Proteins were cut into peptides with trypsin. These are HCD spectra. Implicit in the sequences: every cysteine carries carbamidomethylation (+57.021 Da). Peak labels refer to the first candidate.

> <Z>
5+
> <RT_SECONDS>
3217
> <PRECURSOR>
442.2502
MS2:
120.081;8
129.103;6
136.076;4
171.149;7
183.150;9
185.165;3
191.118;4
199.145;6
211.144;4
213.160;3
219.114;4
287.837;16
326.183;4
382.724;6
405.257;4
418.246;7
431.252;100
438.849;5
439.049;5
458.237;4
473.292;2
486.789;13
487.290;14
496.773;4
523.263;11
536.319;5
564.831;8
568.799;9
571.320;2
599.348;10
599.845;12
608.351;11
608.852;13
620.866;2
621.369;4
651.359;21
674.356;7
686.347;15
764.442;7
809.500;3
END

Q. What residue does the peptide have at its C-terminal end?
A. Arginine (R).

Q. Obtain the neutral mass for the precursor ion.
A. It is 2206.215 Da, since (m/z − 1.00728) × 5 gives that value.

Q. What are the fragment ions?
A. 431.252 (y7++), 651.359 (y5), 287.837 (y7+++), 487.290 (b8++ M+1), 486.789 (b8++), 608.852 (b11++ M+1), 599.845 (b11-H2O++ M+1), 608.351 (b11++), 523.263 (y4), 599.348 (b11-H2O++), 568.799 (y10++), 183.150 (int(PL-CO)), 564.831 (b10++), 120.081 (F immonium), 764.442 (y6), 382.724 (y6++), 439.049 (prec-NH3^5 M+1), 536.319 (b9++), 438.849 (prec-NH3^5), 191.118 (a2), 211.144 (int(PL)), 136.076 (Y immonium), 496.773 (y8++), 326.183 (y5++), 405.257 (b7++), 219.114 (b2), 809.500 (b7)

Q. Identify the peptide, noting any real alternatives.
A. FAKVHILYVGSMPLKNSFR
Match confidence: 0.99

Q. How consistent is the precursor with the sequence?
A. The error is +2.8 ppm, given a calculated m/z of 442.2490.

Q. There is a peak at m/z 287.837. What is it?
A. The peak at m/z 287.837 is y7+++: the last 7 residues (PLKNSFR), charge 3+.